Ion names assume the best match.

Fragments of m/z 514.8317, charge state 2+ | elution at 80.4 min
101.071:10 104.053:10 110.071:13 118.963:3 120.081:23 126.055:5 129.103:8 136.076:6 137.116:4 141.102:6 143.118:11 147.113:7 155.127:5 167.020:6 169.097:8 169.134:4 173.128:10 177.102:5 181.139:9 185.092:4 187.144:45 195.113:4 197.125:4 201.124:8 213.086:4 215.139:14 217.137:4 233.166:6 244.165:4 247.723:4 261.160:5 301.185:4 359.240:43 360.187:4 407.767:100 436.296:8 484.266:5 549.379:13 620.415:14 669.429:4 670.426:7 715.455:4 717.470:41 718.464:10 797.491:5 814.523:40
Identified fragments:
mz,ion
141.102,int. PA-CO
169.097,int. PA
181.139,y1
187.144,a2
195.113,int. PP
197.125,b2-H2O
215.139,b2
359.240,y7++
407.767,y8++
436.296,y4
549.379,y5
620.415,y6
717.470,y7
797.491,y8-NH3
814.523,y8
Suggested sequence: TLPPALAALR[+6.0201] (0.99)
Chemical formula: C41[13C]6H83N13O12
Precursor mass error: +0.3 ppm
Bond coverage: 6 of 9
Protein: Geranylgeranyl transferase type-2 subunit alpha (RABGGTA, Q92696)
Residues: 477-486
Organism: Homo sapiens
Measured neutral mass: 1027.649 Da

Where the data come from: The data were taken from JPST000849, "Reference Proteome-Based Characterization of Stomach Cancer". Species sampled: Homo sapiens. The proteins underwent trypsin digestion. Instrument: Q Exactive, HCD.